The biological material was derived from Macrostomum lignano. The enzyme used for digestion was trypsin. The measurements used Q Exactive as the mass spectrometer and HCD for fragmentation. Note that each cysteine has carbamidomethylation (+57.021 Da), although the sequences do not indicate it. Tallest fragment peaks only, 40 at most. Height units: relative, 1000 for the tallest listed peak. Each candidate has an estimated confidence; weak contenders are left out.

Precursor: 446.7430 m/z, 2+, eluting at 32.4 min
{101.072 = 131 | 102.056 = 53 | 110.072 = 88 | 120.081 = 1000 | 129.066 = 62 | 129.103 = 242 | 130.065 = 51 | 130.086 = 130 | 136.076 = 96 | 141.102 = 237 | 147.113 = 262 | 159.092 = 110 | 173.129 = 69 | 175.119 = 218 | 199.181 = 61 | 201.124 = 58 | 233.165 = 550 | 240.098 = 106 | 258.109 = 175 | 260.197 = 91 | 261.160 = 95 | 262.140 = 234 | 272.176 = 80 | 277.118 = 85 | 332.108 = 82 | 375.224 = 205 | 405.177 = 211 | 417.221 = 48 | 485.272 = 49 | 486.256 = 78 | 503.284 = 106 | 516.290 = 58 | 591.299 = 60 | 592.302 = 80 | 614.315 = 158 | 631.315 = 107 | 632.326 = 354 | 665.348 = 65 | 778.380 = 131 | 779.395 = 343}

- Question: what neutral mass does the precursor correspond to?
  Neutral mass = 2 × (m/z − 1.00728) = 891.471 Da.

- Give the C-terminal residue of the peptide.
  It is lysine (K).

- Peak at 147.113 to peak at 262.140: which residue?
  Delta = 115.027; match: aspartate (D) (residue mass 115.027).

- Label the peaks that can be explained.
  120.081 (Imm-F), 233.165 (a2), 632.326 (y5), 779.395 (y6), 147.113 (y1), 129.103 (y1-H2O), 262.140 (y2), 405.177 (int(FEQ)), 375.224 (y3), 258.109 (int(EQ)), 614.315 (b5-NH3), 101.072 (Imm-Q), 130.086 (y1-NH3), 240.098 (int(EQ-H2O)), 503.284 (y4), 261.160 (b2), 277.118 (int(FE)), 486.256 (y4-NH3), 102.056 (Imm-E), 485.272 (y4-H2O)

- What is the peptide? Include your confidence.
  LFEQIDK
Posterior probability: 0.99

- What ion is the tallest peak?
  The peak at m/z 120.081 comes from Imm-F, that is, the immonium ion of phenylalanine.